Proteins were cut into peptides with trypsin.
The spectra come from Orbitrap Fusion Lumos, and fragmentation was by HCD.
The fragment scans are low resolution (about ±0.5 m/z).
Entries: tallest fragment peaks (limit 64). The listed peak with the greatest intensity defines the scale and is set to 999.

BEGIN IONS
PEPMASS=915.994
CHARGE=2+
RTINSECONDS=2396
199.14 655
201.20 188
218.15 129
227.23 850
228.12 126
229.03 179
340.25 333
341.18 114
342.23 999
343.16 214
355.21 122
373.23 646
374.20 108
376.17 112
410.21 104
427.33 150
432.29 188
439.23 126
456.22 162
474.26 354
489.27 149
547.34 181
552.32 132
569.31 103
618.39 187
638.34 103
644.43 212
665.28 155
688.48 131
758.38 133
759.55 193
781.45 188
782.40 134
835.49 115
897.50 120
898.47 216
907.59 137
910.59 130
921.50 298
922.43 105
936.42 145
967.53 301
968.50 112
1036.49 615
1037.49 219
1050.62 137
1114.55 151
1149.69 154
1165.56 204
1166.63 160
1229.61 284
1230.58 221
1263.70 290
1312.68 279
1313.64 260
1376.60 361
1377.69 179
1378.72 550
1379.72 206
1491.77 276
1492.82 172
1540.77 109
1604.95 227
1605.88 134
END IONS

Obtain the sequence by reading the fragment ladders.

The 2+ precursor at m/z 915.994 corresponds to a neutral mass of 1829.973 Da.

The y series is read from the C-terminus and starts from water plus a proton (19.018):
y 373.23: +354.21 = a gap (residues unknown)
y 474.26: +101.03 = T
y 644.43: +170.17 = a mass that would fit A + V, or G + L/I
y 758.38: +113.95 = N
y 921.50: +163.12 = Y
y 1036.49: +114.99 = D
y 1149.69: +113.20 = L/I
y 1263.70: +114.01 = N
y 1378.72: +115.02 = D
y 1491.77: +113.05 = L/I
y 1604.95: +113.18 = L/I
Whole peptide (MH+) minus the last y ion: 226.03 = a mass that would fit E + P, or L/I + L/I

For the b series, read from the N-terminus and start from a proton (1.007):
b2 227.23: +226.22 = a mass that would fit E + P, or L/I + L/I
b3 340.25: +113.02 = L/I
b 910.59: +570.34 = a gap (residues unknown)

These singly charged ions give only part of the sequence: [gap 226.22]LLDNLDYN[gap 170.17]T[gap 354.21]. Leu and Ile weigh the same, so both are written L.

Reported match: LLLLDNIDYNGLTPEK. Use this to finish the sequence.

Gap 226.22 -> LL (226.168)
Gap 170.17 -> GL (170.106)
Gap 354.21 -> PEK (354.190)
Calculated mass 1829.977 Da; observed 1829.973 Da.

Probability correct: 0.99
Peak annotations: b2 227.23, a2 199.14, y3 373.23, y9 1036.49, y12 1378.72, y4 474.26, b3 340.25, y8 921.50, y11 1263.70, y13 1491.77, y14 1604.95, y9+i 1037.49, y6 644.43, y12+i 1379.72, y13+i 1492.82, y10 1149.69, y14+i 1605.88, y7 758.38, b8 910.59, y3-18 355.21, y3+i 374.20, y8+i 922.43, y5-18 569.31